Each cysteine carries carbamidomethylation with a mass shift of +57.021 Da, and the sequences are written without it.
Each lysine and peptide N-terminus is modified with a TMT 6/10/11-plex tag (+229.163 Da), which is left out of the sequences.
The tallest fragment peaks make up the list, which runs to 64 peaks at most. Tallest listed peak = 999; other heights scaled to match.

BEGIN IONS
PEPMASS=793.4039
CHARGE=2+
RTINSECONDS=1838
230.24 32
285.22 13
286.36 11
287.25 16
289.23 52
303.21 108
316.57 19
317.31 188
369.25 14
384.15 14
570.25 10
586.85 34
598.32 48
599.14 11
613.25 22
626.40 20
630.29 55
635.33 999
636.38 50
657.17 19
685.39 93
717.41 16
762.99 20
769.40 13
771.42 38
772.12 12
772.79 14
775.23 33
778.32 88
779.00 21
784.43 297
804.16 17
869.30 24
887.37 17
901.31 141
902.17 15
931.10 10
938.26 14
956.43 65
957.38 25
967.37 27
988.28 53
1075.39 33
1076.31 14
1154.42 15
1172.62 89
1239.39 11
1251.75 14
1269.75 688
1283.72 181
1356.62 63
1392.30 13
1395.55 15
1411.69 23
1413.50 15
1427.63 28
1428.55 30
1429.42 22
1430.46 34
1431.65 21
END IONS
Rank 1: SPPSSPSSPTEQR
Estimated probability: 99%
Competing matches: none found
PTMs: only the fixed ones
Formula: C63[13C]4H109N18[15N]O25
Monoisotopic mass: 1584.7947 Da
Error: -0.9 ppm
Intensity explained: 80%
Neutral mass: 1584.793 Da
Matched peaks:
- 303.21: y2
- 630.29: y5
- 901.31: y8
- 988.28: y9
- 1075.39: y10
- 1172.62: y11
- 586.85: y11++
- 1269.75: y12
- 635.33: y12++
- 317.31: b1
- 598.32: b4
- 685.39: b5
- 869.30: b7
- 956.43: b8
- 1283.72: b11
- 1411.69: b12
- 613.25: y5-NH3
- 626.40: y12-H2O++
- 289.23: a1
- 784.43: precursor-H2O++
- 599.14: b4 isotope
- 902.17: y8 isotope
- 957.38: b8 isotope
- 1076.31: y10 isotope

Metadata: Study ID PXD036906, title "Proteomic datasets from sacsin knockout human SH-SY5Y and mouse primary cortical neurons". Sample: Mus musculus. Digestion was done with trypsin. Fragmentation | CID. Fragments were measured at unit resolution, so match them within 0.5 m/z.